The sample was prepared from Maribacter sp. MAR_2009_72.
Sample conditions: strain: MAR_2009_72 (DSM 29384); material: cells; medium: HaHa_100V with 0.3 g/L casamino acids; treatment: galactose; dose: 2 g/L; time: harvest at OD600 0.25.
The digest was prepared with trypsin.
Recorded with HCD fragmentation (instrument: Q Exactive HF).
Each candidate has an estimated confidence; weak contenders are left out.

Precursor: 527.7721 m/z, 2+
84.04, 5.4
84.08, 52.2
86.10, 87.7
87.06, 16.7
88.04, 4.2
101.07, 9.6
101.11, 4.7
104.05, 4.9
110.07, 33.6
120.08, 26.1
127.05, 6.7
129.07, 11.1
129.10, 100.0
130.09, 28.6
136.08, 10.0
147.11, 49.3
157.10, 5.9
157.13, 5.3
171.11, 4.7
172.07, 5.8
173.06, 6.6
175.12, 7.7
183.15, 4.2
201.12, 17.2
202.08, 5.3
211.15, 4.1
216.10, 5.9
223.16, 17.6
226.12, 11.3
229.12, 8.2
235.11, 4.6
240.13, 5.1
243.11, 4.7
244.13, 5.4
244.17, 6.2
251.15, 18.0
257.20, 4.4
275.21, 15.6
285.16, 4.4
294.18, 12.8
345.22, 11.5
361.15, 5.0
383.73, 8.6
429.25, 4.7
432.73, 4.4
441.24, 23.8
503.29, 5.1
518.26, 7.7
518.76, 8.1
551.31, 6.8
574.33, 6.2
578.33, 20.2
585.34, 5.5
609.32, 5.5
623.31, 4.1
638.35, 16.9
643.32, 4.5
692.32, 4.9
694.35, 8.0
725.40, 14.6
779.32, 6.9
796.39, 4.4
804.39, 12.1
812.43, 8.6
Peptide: AGNSFGNLFK
Estimated confidence: 99%
Formula: C48H71N13O14
Calculated mass: 1053.5243 Da
Error: +5.0 ppm
Cleavages seen: 6 of 9
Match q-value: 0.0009
Precursor neutral mass: 1053.530 Da
Order not shown by the fragments: A1-G2, G6-L8
Fragment ions: [(129.10, "y1-H2O"), (86.10, "imm(L/I)"), (84.08, "imm(K-NH3)"), (147.11, "y1"), (130.09, "y1-NH3"), (120.08, "imm(F)"), (578.33, "y5"), (87.06, "imm(N)"), (725.40, "y6"), (294.18, "y2"), (129.07, "b2"), (101.07, "a2"), (812.43, "y7"), (518.76, "p-H2O++"), (243.11, "b3"), (101.11, "imm(K)"), (285.16, "internal GNL")]